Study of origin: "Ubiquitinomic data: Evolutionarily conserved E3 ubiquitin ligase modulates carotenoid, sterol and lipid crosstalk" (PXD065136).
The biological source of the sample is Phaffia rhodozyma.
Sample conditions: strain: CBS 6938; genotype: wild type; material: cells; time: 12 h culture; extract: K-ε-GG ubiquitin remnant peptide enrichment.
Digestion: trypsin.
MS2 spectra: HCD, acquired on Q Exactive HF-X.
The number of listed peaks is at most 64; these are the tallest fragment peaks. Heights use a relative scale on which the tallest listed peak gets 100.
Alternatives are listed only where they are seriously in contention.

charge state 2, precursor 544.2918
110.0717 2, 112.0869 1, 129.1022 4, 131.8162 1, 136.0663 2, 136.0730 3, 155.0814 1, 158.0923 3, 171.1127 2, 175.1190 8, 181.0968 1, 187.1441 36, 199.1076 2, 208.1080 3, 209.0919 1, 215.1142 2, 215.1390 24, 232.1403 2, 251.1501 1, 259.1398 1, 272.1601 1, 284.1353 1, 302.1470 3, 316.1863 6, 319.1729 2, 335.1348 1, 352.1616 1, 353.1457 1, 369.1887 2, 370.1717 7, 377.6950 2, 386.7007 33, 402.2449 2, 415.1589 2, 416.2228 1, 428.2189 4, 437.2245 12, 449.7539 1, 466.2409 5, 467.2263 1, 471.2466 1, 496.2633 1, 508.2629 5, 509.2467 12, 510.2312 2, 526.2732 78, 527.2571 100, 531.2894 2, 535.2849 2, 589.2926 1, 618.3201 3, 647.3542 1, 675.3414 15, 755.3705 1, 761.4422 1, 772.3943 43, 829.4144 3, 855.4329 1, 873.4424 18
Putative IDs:
  TITPGSEQVR - very high
Modified residues: none
Calculated monoisotopic mass: 1086.5669 Da
Precursor mass error: +1.9 ppm
Bonds covered: 7 of 9
Source protein: Aconitate hydratase, mitochondrial (A0A0F7SWH2)
Precursor neutral mass: 1086.569 Da
Peptide ends: one end was not made by the enzyme
Stretches of unproven order: T1-I2, Q8-V9
Ions assigned: {"175.1190": "y(1)", "402.2449": "y(3)", "531.2894": "y(4)", "618.3201": "y(5)", "675.3414": "y(6)", "772.3943": "y(7)", "386.7007": "y(7)^2", "873.4424": "y(8)", "437.2245": "y(8)^2", "215.1390": "b(2)", "316.1863": "b(3)", "158.0923": "y(1)-NH3", "755.3705": "y(7)-NH3", "377.6950": "y(7)-H2O^2", "855.4329": "y(8)-H2O", "428.2189": "y(8)-H2O^2", "187.1441": "a(2)", "535.2849": "prec-H2O^2", "155.0814": "internal-PG", "171.1127": "internal-TP-CO", "181.0968": "internal-TP-H2O", "199.1076": "internal-TP", "112.0869": "Imm-R-NH3"}